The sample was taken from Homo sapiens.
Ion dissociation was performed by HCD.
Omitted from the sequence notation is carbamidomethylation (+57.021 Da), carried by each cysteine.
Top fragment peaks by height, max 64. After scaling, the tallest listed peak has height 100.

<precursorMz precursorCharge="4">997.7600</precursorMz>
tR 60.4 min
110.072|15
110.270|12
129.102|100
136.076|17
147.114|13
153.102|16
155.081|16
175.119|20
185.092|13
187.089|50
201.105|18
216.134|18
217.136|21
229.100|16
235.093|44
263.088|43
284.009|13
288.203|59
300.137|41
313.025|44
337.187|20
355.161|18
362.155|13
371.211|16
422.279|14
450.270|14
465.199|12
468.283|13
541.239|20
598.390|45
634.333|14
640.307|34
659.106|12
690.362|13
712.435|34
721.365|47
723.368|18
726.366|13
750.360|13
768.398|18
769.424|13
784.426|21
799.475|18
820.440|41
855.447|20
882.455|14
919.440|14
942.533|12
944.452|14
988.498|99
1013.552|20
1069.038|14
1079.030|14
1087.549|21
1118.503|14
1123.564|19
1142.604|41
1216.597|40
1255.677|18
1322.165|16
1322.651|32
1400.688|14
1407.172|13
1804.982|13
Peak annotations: {"147.114": "y1", "598.390": "y6", "712.435": "y7", "942.533": "y9", "1013.552": "y10", "1142.604": "y11", "1255.677": "y12", "1087.549": "y20++", "1322.165": "y25++", "263.088": "b2", "362.155": "b3", "1216.597": "b10", "721.365": "b12++", "129.102": "y1-H2O", "1079.030": "y20-NH3++", "235.093": "a2", "300.137": "int PMA", "355.161": "int PEQ", "541.239": "int PEQW", "640.307": "int PEQWV", "768.398": "int PEQWVK", "110.072": "H immonium", "136.076": "Y immonium"}
Top candidate: MMVSKPEQWVKPMAVAGANQYTFHLEATENPGALIK with an M+1 precursor (fairly high, 90%)
Modifications: none | Molecular formula: C179H280N46O51S3 | Monoisotopic mass: 3985.9893 Da | Intensity explained: 44% | Cleavages seen: 13 of 35 | Measured neutral mass: 3987.011 Da (M+1 peak)